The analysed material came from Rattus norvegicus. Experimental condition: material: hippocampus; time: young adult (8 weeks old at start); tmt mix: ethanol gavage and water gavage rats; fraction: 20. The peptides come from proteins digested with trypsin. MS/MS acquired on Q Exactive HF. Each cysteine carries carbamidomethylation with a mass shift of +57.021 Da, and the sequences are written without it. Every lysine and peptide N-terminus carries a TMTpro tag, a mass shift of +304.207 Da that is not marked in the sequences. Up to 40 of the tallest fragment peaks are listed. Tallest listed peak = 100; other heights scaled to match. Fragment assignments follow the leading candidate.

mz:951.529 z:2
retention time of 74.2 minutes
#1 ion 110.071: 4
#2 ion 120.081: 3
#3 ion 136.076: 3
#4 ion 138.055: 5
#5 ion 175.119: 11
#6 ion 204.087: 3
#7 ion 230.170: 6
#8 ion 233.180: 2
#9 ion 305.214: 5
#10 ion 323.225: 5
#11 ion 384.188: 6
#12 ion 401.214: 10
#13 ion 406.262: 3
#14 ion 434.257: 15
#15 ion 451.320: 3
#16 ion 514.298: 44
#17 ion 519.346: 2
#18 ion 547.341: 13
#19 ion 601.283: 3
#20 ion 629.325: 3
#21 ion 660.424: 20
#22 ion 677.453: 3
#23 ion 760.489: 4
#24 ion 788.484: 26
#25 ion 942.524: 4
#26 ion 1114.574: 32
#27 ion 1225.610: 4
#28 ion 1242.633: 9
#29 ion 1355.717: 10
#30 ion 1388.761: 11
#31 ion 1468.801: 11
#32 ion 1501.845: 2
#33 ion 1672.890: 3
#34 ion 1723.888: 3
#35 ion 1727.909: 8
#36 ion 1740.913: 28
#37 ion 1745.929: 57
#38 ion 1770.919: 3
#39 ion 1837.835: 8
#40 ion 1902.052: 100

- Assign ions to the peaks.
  {"y1": 175.119, "whole tag": 305.214, "y3-NH3": 384.188, "y3": 401.214, "a1": 406.262, "b1": 434.257, "y4": 514.298, "a2": 519.346, "b2": 547.341, "internal PSSTLD": 601.283, "y5": 629.325, "b3": 660.424, "a4": 760.489, "b4": 788.484, "precursor-H2O^2": 942.524, "y10": 1114.574, "y11-NH3": 1225.610, "y11": 1242.633, "y12": 1355.717, "b10": 1388.761, "y13": 1468.801, "b11": 1501.845, "precursor": 1902.052}

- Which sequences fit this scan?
  1. ELLQPSSTLDIPER, probability 99%

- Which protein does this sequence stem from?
  Transmembrane protein 132E (Tmem132e, A0A096MJF9), residues 106 to 119.

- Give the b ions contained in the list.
  b1, b2, b3, b4, b10 and b11.